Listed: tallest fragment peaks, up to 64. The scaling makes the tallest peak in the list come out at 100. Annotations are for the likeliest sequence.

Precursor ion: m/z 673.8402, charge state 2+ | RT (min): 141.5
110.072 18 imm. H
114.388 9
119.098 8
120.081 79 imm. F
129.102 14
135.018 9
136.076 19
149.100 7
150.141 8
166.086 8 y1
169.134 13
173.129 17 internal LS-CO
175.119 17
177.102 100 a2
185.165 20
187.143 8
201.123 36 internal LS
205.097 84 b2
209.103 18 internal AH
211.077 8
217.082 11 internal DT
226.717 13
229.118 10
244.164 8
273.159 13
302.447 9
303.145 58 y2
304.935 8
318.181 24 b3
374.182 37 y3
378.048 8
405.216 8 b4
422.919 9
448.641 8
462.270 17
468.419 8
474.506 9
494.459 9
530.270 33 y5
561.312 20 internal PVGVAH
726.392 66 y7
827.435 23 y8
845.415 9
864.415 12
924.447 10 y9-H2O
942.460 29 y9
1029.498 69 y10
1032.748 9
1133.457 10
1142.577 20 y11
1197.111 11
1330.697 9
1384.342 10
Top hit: GFLSDTPVGVAHF
Match probability: 0.99
Chemical formula: C63H91N15O18 | Monoisotopic mass: 1345.6667 Da | Precursor mass error: -0.6 ppm | Bond coverage: 9 of 12 | Species: Homo sapiens | Neutral mass: 1345.666 Da | Cleavage: one end was not made by the enzyme | Residues the ladder does not order: G1-F2, P7-V8, G9-V10

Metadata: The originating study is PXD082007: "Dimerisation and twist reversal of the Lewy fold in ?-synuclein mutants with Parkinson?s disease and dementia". Taxonomy: Homo sapiens. Sample details: material: brain; extract: sarkosyl-insoluble fraction; clinical group: Parkinson's disease; method: label-free LC-MS/MS, Q Exactive Plus. The protease used was trypsin. The peptide ions were fragmented by HCD.